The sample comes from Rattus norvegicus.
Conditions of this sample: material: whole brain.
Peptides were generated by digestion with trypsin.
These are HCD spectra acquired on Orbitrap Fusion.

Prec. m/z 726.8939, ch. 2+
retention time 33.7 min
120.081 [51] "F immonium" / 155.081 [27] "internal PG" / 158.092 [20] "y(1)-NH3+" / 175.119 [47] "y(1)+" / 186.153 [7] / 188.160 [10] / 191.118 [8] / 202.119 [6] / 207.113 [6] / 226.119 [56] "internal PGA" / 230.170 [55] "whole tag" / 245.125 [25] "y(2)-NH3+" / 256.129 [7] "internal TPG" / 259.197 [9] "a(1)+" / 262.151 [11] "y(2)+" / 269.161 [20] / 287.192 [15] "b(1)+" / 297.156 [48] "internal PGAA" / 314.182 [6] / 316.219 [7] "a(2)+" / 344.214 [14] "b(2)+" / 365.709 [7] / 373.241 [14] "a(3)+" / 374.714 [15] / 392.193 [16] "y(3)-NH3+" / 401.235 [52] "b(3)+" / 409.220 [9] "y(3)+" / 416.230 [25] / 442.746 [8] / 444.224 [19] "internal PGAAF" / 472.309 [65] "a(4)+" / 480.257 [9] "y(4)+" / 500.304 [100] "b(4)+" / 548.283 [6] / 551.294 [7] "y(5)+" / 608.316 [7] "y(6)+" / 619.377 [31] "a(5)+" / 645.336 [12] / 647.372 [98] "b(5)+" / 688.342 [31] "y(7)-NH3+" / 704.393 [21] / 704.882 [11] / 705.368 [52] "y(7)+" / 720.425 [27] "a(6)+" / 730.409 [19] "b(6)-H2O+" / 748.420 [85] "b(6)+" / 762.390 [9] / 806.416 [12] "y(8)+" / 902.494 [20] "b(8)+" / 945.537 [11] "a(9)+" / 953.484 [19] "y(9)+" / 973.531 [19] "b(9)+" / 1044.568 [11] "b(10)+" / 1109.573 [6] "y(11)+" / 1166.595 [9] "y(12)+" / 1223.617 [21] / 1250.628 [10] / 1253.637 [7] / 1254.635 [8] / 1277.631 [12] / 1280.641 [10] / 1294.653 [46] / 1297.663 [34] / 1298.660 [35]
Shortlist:
#1 (tmt)-GGGVFTPGAAFSR | 99%
PTMs: a TMT 6/10/11-plex tag on the N-terminus; Chemical formula: C63[13C]4H102N17[15N]O18; Theoretical neutral mass: 1451.7724 Da; Intensity explained: 76%; Cleavages seen: 12 of 12; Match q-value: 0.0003; Organism: Rattus norvegicus; Precursor neutral mass: 1451.773 Da; Order not shown by the fragments: none